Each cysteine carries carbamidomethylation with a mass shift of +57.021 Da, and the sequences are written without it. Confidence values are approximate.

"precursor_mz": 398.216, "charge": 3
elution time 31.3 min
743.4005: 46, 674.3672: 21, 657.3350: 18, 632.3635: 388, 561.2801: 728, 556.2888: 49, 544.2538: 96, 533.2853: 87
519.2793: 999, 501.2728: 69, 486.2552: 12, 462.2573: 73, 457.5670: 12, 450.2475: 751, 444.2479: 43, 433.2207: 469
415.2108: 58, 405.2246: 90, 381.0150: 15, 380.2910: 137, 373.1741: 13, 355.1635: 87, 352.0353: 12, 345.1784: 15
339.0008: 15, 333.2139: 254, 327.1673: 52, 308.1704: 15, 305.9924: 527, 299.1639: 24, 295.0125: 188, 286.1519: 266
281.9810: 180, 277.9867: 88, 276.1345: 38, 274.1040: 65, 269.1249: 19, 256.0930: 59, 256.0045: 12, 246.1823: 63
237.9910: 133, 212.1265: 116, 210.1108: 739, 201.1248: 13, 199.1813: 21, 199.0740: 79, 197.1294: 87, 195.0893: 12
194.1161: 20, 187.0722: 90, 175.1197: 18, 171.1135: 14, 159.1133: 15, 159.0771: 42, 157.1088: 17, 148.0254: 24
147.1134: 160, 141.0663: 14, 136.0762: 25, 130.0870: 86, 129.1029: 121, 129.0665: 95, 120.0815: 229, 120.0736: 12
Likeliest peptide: REFQLGESVK, probability 0.99
Monoisotopic mass: 1191.6248 Da | Explained intensity: 57% | Cleavages seen: 8 of 9
Fragment assignments: 120.0815 [immonium F], 129.1029 [y1-H2O], 130.0870 [y1-NH3], 147.1134 [y1], 159.0771 [int. GE-CO], 171.1135 [int. LG], 187.0722 [int. GE], 246.1823 [y2], 256.0930 [int. GES-H2O], 269.1249 [b2-NH3], 274.1040 [int. GES], 276.1345 [int. FQ], 286.1519 [b2], 308.1704 [y6-NH3++], 333.2139 [y3], 373.1741 [int. GESV], 405.2246 [a3], 415.2108 [b3-H2O], 433.2207 [b3], 444.2479 [y4-H2O], 462.2573 [y4], 501.2728 [y5-H2O], 519.2793 [y5], 533.2853 [a4], 544.2538 [b4-NH3], 561.2801 [b4], 632.3635 [y6], 657.3350 [b5-NH3], 674.3672 [b5], 743.4005 [y7-NH3]

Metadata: In terms of species, the sample is from Homo sapiens. The sample was digested using trypsin. The fragmentation method was HCD.